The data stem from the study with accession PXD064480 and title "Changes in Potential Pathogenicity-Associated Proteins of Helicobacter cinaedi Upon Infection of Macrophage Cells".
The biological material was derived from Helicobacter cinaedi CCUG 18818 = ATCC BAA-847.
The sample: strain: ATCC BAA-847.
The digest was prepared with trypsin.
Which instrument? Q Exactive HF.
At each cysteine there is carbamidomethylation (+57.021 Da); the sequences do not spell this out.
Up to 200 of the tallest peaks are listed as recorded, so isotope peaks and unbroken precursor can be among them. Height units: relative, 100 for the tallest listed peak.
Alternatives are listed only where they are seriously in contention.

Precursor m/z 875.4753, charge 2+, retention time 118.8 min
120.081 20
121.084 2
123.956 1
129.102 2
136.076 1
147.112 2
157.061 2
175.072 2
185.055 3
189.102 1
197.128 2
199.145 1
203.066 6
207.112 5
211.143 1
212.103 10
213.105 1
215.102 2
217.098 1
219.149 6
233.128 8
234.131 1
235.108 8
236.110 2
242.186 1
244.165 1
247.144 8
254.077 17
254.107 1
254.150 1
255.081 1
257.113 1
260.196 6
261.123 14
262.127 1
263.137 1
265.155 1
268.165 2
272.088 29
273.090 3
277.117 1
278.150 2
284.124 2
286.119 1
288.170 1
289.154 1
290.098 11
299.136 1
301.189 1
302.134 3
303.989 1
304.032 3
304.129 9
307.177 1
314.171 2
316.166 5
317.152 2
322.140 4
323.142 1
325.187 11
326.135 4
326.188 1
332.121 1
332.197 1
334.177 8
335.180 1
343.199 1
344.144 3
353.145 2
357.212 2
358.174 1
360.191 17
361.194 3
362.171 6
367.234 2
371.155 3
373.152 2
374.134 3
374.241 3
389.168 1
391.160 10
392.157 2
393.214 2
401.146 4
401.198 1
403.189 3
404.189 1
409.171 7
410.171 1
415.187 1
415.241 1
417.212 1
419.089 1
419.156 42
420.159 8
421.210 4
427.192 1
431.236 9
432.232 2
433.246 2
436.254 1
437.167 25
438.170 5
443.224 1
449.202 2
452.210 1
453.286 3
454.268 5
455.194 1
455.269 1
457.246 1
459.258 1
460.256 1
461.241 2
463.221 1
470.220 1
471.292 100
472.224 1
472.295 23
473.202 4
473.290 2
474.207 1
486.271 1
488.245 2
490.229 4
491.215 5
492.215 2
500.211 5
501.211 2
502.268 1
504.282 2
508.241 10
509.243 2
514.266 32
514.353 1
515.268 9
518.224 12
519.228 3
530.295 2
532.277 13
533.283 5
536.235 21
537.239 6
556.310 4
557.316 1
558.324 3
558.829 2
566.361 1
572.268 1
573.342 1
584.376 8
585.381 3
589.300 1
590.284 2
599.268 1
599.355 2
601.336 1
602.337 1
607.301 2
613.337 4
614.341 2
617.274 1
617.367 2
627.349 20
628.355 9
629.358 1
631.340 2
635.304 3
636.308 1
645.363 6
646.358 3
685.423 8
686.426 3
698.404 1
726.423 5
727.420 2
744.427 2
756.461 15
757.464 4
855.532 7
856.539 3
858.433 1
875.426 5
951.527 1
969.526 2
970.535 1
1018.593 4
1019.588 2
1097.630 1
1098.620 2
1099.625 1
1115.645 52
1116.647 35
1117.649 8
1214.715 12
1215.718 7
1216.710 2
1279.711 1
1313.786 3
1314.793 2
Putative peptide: DSSFVVPYVATIPNLK [99%]
PTMs: none | Monoisotopic mass: 1748.9349 Da | Share of listed intensity explained: 70%
Fragment ions:
m/z 147.11: y1
m/z 260.20: y2
m/z 374.24: y3
m/z 471.29: y4
m/z 584.38: y5
m/z 685.42: y6
m/z 756.46: y7
m/z 855.53: y8
m/z 1018.59: y9
m/z 1115.65: y10
m/z 558.32: y10^2
m/z 1214.72: y11
m/z 1313.79: y12
m/z 203.07: b2
m/z 290.10: b3
m/z 437.17: b4
m/z 536.24: b5
m/z 635.30: b6
m/z 129.10: y1-H2O
m/z 242.19: y2-H2O
m/z 357.21: y3-NH3
m/z 454.27: y4-NH3
m/z 1097.63: y10-H2O
m/z 1098.62: y10-NH3
m/z 185.06: b2-H2O
m/z 272.09: b3-H2O
m/z 419.16: b4-H2O
m/z 518.22: b5-H2O
m/z 175.07: a2
m/z 409.17: a4
m/z 508.24: a5
m/z 197.13: int(VP)
m/z 199.15: int(VV)
m/z 207.11: int(SF-CO)
m/z 211.14: int(IP)
m/z 212.10: int(PN)
m/z 217.10: int(SF-H2O)
m/z 219.15: int(FV-CO)
m/z 233.13: int(PY-CO)
m/z 235.11: int(SF)
m/z 247.14: int(FV)
m/z 261.12: int(PY)
m/z 263.14: int(YV)
m/z 304.13: int(SSF-H2O)
m/z 316.17: int(SFV-H2O)
m/z 322.14: int(SSF)
m/z 325.19: int(IPN)
m/z 334.18: int(SFV)
m/z 360.19: int(VPY)
m/z 421.21: int(SSFV)
m/z 433.25: int(SFVV)
m/z 459.26: int(VVPY)
m/z 532.28: int(PYVAT)
m/z 645.36: int(PYVATI)
m/z 120.08: F immonium
m/z 136.08: Y immonium
m/z 121.08: F immonium iso1
m/z 213.11: int(PN) iso1
m/z 234.13: int(PY-CO) iso1
m/z 236.11: int(SF) iso1
m/z 262.13: int(PY) iso1
m/z 273.09: b3-H2O iso1
m/z 323.14: int(SSF) iso1
m/z 326.19: int(IPN) iso1
m/z 335.18: int(SFV) iso1
m/z 361.19: int(VPY) iso1
m/z 410.17: a4 iso1
m/z 420.16: b4-H2O iso1
m/z 438.17: b4 iso1
m/z 455.27: y4-NH3 iso1
m/z 472.30: y4 iso1
m/z 509.24: a5 iso1
m/z 519.23: b5-H2O iso1
m/z 533.28: int(PYVAT) iso1
m/z 537.24: b5 iso1
m/z 558.83: y10^2 iso1
m/z 585.38: y5 iso1
m/z 636.31: b6 iso1
m/z 686.43: y6 iso1
m/z 757.46: y7 iso1
m/z 856.54: y8 iso1
m/z 1019.59: y9 iso1
m/z 1099.63: y10-NH3 iso1
m/z 1116.65: y10 iso1
m/z 1117.65: y10 iso2
m/z 1215.72: y11 iso1
m/z 1314.79: y12 iso1